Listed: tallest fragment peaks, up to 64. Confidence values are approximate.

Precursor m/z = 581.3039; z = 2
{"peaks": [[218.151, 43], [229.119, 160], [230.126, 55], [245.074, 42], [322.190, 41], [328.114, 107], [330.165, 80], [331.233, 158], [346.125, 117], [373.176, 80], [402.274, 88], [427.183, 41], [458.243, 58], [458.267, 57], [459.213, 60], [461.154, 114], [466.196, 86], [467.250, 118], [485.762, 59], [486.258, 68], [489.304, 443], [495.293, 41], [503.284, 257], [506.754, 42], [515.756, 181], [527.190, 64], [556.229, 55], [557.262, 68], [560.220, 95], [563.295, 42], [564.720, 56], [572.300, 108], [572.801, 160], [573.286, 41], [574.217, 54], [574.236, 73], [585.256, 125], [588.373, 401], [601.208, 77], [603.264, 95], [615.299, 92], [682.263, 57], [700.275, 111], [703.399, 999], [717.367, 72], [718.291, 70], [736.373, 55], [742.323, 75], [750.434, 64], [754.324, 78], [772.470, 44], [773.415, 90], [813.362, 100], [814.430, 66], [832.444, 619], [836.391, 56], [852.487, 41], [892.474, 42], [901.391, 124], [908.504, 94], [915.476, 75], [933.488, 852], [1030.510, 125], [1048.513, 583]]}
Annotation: y2+ = 218.151 | y3+ = 331.233 | y4+ = 402.274 | y5+ = 489.304 | y6+ = 588.373 | y7+ = 703.399 | y8+ = 832.444 | y9+ = 933.488 | y9++ = 467.250 | y10+ = 1048.513 | b2+ = 229.119 | b3+ = 330.165 | b4+ = 459.213 | b5+ = 574.236 | y8-H2O+ = 814.430 | y9-H2O+ = 915.476 | y9-H2O++ = 458.243 | y10-H2O+ = 1030.510 | y10-H2O++ = 515.756 | b5-H2O+ = 556.229 | b7-H2O+ = 742.323 | b8-H2O+ = 813.362 | precursor-H2O++ = 572.300 | precursor-NH3++ = 572.801 | int(DTE-H2O) = 328.114 | int(DTE) = 346.125 | int(DVSA) = 373.176 | int(DTED) = 461.154
Potential peptides:
1. LDTEDVSAIAK (0.99)
Modified residues: none
Theoretical neutral mass: 1160.5925 Da
Precursor mass error: +0.7 ppm
Intensity explained: 70%
Cleavages seen: 9 of 10
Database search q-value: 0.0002
Precursor neutral mass: 1160.593 Da

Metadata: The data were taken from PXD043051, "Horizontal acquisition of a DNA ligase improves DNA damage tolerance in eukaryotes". The biological source of the sample is Adineta vaga. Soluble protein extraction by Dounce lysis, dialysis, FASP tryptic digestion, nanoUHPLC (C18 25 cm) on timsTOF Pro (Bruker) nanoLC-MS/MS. Sample details: material: whole animal soluble protein extract. Enzymatic digestion was performed using trypsin. What were the spectra measured on? timsTOF Pro.